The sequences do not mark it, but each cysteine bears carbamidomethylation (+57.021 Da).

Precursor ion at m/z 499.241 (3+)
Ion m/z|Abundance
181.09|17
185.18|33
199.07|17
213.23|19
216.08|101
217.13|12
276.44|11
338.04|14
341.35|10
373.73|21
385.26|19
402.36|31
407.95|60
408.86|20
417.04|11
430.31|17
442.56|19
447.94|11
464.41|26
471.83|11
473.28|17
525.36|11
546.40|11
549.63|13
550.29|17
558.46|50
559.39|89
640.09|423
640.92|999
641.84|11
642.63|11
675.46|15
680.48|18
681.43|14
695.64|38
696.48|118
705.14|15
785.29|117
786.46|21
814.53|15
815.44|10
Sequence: SQYEQ[+0.9840]LAEQ[+0.9840]NRK
Match probability: 65%
Alternative assignments: SQYEQ[+0.9840]LAEQN[+0.9840]RK (20%); SQ[+0.9840]YEQLAEQ[+0.9840]NRK (5%)
Too few site-determining ions to place the modification firmly.
Protein match: Keratin, type I cytoskeletal 10 (KRT10, P13645) | Location: 323-334 | Observed mass: 1494.701 Da
Matched peaks, assuming the first: y_10++ = 640.92 | b_2+ = 216.08 | y_9++ = 559.39 | b_7-H2O++ = 402.36 | y_6++ = 373.73

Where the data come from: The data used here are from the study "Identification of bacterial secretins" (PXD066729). The study identifies the proteins forming slime-secreting nozzle structures in gliding myxobacteria and cyanobacteria. Nozzle-enriched fractions from cell envelopes of Myxococcus xanthus and several filamentous cyanobacteria were purified by density gradients and analysed by mass spectrometry to identify PilQ/GspD family secretins. Sample conditions: organism: Myxococcus xanthus; strain: DK1622; material: cell envelope. Protein cleavage by trypsin. Peptides were fragmented with CID and the spectra were recorded on LTQ Orbitrap Elite. Low-resolution MS/MS; allow 0.5 m/z on fragment masses.